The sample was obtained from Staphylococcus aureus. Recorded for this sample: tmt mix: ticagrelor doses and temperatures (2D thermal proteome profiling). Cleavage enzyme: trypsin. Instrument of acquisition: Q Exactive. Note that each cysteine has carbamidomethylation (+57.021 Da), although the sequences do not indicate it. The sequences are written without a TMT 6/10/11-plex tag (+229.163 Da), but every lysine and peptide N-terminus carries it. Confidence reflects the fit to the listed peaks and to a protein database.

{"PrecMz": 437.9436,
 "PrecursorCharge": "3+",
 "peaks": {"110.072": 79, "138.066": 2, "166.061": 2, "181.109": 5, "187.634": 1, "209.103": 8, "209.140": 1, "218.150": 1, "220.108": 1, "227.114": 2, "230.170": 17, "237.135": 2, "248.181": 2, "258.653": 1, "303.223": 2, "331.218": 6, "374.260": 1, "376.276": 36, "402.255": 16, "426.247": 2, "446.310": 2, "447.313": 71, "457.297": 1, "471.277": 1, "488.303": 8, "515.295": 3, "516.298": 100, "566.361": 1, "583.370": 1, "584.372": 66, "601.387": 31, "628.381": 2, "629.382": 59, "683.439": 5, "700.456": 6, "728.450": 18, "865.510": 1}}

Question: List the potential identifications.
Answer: TANLVHAK
Match probability: 0.99

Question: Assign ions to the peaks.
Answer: 110.072: immonium H; 181.109: int(HA-28); 209.103: int(HA); 209.140: int(VH-28); 230.170: tag ion; 237.135: int(VH); 303.223: a1; 331.218: b1; 374.260: a2; 376.276: y1; 402.255: b2; 447.313: y2; 488.303: a3; 516.298: b3; 566.361: y3-18; 584.372: y3; 601.387: a4; 629.382: b4; 683.439: y4; 700.456: a5; 728.450: b5; 865.510: b6

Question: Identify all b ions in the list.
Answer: b1, b2, b3, b4, b5 and b6.